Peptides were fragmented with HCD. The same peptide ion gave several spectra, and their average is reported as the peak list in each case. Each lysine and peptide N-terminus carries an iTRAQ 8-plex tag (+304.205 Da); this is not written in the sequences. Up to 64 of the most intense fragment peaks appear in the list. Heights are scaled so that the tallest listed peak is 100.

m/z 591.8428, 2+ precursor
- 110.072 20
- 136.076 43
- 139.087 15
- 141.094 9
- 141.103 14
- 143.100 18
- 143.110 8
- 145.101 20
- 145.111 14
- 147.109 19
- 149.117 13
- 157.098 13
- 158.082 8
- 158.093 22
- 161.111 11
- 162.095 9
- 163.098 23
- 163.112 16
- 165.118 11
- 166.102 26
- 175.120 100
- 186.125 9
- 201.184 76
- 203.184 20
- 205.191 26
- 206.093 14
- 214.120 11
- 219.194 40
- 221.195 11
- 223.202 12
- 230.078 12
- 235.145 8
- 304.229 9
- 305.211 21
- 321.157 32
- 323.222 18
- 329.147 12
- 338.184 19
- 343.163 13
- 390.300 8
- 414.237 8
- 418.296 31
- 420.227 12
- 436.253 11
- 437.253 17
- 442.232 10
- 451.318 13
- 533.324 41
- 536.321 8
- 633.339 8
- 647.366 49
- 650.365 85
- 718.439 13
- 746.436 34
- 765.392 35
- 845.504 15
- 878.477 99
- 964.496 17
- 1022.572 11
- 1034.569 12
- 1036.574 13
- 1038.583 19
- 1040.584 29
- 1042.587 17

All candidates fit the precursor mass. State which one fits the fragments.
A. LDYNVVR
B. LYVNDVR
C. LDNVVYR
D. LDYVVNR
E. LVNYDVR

C, that is, LDNVVYR. Count the b and y ions that match: 5 for A, 3 for B, 11 for C, 5 for D and 3 for E.

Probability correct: 99%
Matched peaks:
  136.076 Y immonium
  158.093 y1-NH3
  175.120 y1
  305.211 cleaved tag
  321.157 y2-NH3
  329.147 int. DNV
  338.184 y2
  390.300 a1
  418.296 b1
  420.227 y3-NH3
  437.253 y3
  533.324 b2
  536.321 y4
  633.339 y5-NH3
  647.366 b3
  650.365 y5
  718.439 a4
  746.436 b4
  765.392 y6
  845.504 b5